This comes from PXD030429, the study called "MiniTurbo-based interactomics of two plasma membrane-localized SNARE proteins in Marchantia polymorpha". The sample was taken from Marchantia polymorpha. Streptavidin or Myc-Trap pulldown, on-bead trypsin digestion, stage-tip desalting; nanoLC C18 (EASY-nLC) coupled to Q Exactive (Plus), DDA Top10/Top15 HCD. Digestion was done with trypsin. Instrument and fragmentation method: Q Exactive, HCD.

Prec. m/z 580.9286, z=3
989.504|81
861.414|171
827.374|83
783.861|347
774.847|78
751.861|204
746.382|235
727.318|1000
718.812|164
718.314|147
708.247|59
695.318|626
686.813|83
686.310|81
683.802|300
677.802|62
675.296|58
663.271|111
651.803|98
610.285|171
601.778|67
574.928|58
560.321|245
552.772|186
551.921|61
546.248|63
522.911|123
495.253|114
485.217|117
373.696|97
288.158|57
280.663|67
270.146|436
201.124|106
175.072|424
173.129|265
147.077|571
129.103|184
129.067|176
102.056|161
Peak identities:
y5: 560.321
y5++: 280.663
y7 +GE: 746.382
y7++: 373.696
y8 +D: 861.414
y9 +K: 989.504
y9++: 495.253
y10++ +D: 552.772
y11++ +D: 610.285
y12++ +M[+15.9949]: 683.802
y13++ +S: 727.318
y13+++: 485.217
y14++ +L: 783.861
y14+++: 522.911
y15++ +S: 827.374
y15+++: 551.921
b2 +SS: 175.072
b3 +L: 288.158
y1-H2O: 129.103
y11-NH3++: 601.778
y12-CH4SO++: 651.803
y12-NH3++: 675.296
y13-CH4SO++: 695.318
y13-H2O++: 718.314
y13-NH3++: 718.812
y14-CH4SO++: 751.861
y14-H2O++: 774.847
b3-H2O: 270.146
a2: 147.077
parent-H2O+++: 574.928
internal GA: 129.067
internal SL-CO: 173.129
internal SL: 201.124
imm. E: 102.056
Interpretation: SSLSM[+15.9949]DDKDGEGAREK
Estimated confidence: confident
Modifications: oxidation on M5; Elemental formula: C67H113N21O31S; Theoretical neutral mass: 1739.7632 Da; Bonds covered: 10 of 15; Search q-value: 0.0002; Order taken from the database: G10-E11, G12-K16